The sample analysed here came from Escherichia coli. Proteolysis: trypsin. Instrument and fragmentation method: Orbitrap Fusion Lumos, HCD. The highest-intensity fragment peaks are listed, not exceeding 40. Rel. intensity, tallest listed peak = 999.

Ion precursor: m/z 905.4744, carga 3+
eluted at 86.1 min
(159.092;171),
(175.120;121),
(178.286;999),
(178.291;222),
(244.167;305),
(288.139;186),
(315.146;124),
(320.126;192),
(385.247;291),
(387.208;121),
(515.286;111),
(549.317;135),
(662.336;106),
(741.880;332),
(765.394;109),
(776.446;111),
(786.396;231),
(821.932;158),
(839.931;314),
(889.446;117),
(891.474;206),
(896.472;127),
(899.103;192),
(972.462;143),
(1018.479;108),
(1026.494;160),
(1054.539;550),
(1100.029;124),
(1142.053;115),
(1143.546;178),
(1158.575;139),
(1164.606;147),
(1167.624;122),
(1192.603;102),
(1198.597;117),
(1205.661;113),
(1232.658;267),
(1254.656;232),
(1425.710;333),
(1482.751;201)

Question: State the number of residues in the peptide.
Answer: It has 24 residues.

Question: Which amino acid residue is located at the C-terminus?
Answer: That is arginine (R).

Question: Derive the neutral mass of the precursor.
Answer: First m/z − 1.00728, then × 3: 2713.401 Da.

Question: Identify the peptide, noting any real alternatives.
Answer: VGMVFQKPTPFPMSIYDNIAFGVR
How sure: fairly confident
Not ruled out: nothing close

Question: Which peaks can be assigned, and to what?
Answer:
  175.120 y1
  288.139 b3
  387.208 b4
  549.317 y5
  662.336 b6
  741.880 y13 2+
  765.394 b14-H2O 2+
  776.446 y7
  821.932 b15-H2O 2+
  891.474 y8
  1054.539 y9
  1164.606 y20 2+
  1167.624 y10
  1192.603 b21 2+
  1232.658 b11
  1254.656 y11
  1482.751 y13

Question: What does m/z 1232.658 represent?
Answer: m/z 1232.658 is b11: the first 11 residues (VGMVFQKPTPF), charge 1+.